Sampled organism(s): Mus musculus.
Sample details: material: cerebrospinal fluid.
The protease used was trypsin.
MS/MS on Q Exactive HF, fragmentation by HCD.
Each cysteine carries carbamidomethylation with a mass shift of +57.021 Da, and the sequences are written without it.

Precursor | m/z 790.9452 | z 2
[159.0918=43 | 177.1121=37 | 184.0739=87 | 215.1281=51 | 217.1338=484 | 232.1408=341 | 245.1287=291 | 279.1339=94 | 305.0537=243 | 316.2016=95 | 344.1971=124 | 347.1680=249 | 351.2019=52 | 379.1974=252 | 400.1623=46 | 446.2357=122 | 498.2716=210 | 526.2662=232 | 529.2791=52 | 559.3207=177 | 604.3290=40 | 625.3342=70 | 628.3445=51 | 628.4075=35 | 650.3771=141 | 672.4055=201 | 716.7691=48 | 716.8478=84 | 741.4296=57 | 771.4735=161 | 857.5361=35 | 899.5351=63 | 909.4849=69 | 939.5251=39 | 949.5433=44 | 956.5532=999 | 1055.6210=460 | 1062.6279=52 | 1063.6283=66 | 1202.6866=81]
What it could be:
- [-17.0265]-QGIPFVGQVLLVDGR (confidence 99%)
Elemental formula: C73H117N19O20; Monoisotopic mass: 1579.8722 Da; Mass error: +2.3 ppm; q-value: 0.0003; Protein's organism: Mus musculus; Measured neutral mass: 1579.876 Da
Fragment assignments:
| m/z | ion |
|---|---|
| 232.1408 | y2 +GR |
| 347.1680 | y3 +D |
| 446.2357 | y4 +V |
| 559.3207 | y5 +L |
| 672.4055 | y6 +L |
| 771.4735 | y7 +V |
| 899.5351 | y8 +Q |
| 956.5532 | y9 +G |
| 1055.6210 | y10 +V |
| 1202.6866 | y11 +F |
| 650.3771 | y12++ +P |
| 379.1974 | b4 |
| 526.2662 | b5 +F |
| 625.3342 | b6 +V |
| 909.4849 | b9 +GQV |
| 939.5251 | y9-NH3 |
| 351.2019 | a4 |
| 498.2716 | a5 |
| 217.1338 | int(PF-CO) |
| 245.1287 | int(PF) |
| 344.1971 | int(PFV) |
| 529.2791 | int(PFVGQ) |
| 628.3445 | int(PFVGQV) |